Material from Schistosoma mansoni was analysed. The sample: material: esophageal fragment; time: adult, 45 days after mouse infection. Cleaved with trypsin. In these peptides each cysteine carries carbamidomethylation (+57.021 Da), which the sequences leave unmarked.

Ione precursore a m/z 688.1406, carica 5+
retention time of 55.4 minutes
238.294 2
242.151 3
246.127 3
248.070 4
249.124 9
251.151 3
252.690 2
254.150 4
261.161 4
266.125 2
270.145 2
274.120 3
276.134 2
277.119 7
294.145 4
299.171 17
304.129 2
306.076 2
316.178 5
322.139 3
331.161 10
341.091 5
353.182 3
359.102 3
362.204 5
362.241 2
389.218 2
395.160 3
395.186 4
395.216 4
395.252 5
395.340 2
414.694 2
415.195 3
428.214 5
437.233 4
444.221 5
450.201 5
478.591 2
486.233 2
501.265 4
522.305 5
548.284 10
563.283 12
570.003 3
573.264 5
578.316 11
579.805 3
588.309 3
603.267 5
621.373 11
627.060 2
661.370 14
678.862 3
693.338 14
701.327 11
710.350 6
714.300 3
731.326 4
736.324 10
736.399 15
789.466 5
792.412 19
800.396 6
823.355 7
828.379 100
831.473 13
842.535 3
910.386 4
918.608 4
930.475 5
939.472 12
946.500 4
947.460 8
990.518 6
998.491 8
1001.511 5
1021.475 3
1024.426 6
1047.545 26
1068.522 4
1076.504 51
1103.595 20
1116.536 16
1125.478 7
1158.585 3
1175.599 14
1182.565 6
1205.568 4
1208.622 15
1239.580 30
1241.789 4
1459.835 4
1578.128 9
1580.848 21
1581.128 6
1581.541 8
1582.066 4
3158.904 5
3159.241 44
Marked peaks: [(522.305, "y4"), (621.373, "y5 +V"), (736.399, "y6 +D"), (437.233, "y7++ +H"), (930.475, "y8 +G"), (1001.511, "y9 +A"), (501.265, "y9++"), (1116.536, "y10 +D"), (299.171, "b3 +GIQ"), (1182.565, "b10")]
Shortlist:
  GIQSCLSWIHQTDGRVPSNAIDAGHDVYIAR - very likely, 90%
Molecular formula: C148H230N46O47S; Calculated mass: 3435.6742 Da; Share of listed intensity explained: 11%; Bonds covered: 9 of 30; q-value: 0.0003; Source protein: DUF3421 domain-containing protein (G4V7P2); Observed mass: 3435.667 Da